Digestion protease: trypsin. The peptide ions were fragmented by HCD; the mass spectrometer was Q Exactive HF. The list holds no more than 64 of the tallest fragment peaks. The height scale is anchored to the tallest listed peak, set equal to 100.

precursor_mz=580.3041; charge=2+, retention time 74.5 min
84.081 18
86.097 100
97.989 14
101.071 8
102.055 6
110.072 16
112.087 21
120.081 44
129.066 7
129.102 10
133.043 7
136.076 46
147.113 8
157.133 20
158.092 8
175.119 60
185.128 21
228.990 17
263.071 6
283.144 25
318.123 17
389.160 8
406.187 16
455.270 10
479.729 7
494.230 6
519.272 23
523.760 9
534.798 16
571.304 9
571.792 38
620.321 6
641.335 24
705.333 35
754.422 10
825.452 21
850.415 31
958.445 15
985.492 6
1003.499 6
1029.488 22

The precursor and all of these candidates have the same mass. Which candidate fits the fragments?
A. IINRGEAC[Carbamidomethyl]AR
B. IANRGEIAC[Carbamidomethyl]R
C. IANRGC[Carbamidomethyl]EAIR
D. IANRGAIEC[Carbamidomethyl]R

Answer: B

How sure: 99%
What each peak is:
86.097 → imm L/I
102.055 → imm E
112.087 → imm R-NH3
133.043 → imm C(cam)
157.133 → a_2
158.092 → y_1-NH3
175.119 → y_1
185.128 → b_2
318.123 → y_2-NH3
389.160 → y_3-NH3
406.187 → y_3
455.270 → b_4
479.729 → y_8-NH3(2+)
519.272 → y_4
523.760 → y_9(2+)
571.304 → prec-H2O(2+)
571.792 → prec-NH3(2+)
641.335 → b_6
705.333 → y_6
754.422 → b_7
825.452 → b_8
958.445 → y_8-NH3
985.492 → b_9
1029.488 → y_9-NH3